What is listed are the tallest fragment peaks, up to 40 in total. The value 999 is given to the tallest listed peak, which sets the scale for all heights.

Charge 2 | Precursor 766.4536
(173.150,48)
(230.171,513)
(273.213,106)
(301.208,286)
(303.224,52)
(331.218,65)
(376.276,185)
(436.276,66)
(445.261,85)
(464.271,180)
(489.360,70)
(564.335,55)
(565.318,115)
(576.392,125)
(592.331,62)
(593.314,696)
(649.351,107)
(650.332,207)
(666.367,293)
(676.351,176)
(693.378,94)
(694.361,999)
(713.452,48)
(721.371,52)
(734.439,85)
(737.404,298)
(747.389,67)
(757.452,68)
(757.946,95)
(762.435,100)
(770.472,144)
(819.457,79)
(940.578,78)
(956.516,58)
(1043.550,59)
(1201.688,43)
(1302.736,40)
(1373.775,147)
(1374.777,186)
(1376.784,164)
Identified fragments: 230.171: whole tag; 376.276: y1; 770.472: y5; 576.392: y3; 649.351: b4; 762.435: b5; 757.946: precursor-NH3++; 734.439: a5; 445.261: b2; 819.457: b6; 940.578: y7; 489.360: y2; 757.452: precursor-H2O++; 331.218: b1; 592.331: b3; 1043.550: b8; 956.516: b7; 564.335: a3; 303.224: a1; 713.452: y4; 1201.688: y9
Leading candidate: (tmt)-TNFGIGHSIK(tmt)
Confidence in the match: 99%
Next best: nothing close
Molecular formula: C64[13C]8H116N16[15N]2O18
Error: +0.2 ppm
Matched intensity: 34%
Bond coverage: 9 of 9
Order taken from the database: none

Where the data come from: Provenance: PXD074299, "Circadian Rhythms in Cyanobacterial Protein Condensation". organism=Synechococcus elongatus PCC 7942 = FACHB-805. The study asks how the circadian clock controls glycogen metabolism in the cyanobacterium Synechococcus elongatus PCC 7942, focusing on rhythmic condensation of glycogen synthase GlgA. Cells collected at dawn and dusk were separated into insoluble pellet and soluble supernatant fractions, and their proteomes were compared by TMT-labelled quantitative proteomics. Conditions of this sample: strain: PCC 7942; time: dusk; extract: insoluble pellet fraction. Protein digestion was performed with trypsin. Fragmentation: HCD; instrument: Orbitrap Fusion Lumos.